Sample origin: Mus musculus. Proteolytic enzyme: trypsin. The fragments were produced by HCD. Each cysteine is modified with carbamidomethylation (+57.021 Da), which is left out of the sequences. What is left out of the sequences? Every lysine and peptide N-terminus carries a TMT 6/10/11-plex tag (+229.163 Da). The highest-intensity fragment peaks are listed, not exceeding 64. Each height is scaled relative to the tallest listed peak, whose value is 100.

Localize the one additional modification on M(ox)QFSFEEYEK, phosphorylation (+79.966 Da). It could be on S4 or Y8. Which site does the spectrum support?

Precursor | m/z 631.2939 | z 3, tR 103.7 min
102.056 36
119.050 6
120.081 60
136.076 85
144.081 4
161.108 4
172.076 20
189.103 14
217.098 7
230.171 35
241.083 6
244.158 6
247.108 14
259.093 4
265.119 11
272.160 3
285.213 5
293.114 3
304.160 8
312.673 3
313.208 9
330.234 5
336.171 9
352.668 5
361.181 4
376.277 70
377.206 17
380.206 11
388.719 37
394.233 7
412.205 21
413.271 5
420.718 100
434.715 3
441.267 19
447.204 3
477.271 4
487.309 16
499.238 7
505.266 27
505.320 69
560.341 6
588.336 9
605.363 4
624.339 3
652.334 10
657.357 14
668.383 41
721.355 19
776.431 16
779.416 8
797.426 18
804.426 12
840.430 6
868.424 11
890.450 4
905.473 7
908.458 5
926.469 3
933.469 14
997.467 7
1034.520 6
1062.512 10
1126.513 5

A modification at S4 accounts for y3+ at 668.383, y4+ at 797.426 and y5+ at 926.469, whereas one at Y8 does not. The site is S4: M(ox)QFS(ph)FEEYEK.

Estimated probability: 0.99
Peak annotations:
  136.076 imm. Y
  376.277 y1+
  505.320 y2+
  120.081 imm. F
  668.383 y3+
  102.056 imm. E
  230.171 intact tag
  505.266 b2+
  441.267 b2-CH4SO+
  721.355 b4-H3PO4+
  797.426 y4+
  377.206 b1+
  487.309 y2-H2O+
  265.119 int(EY-CO)
  868.424 b5-H3PO4+
  652.334 b3+
  588.336 b3-CH4SO+
  779.416 y4-H2O+
  997.467 b6-H3PO4+
  244.158 y2-H2O++
  241.083 int(EE-H2O)
  1126.513 b7-H3PO4+
  908.458 y5-H2O+
  259.093 int(EE)
  477.271 a2+
  293.114 int(EY)
  624.339 a3+
  926.469 y5+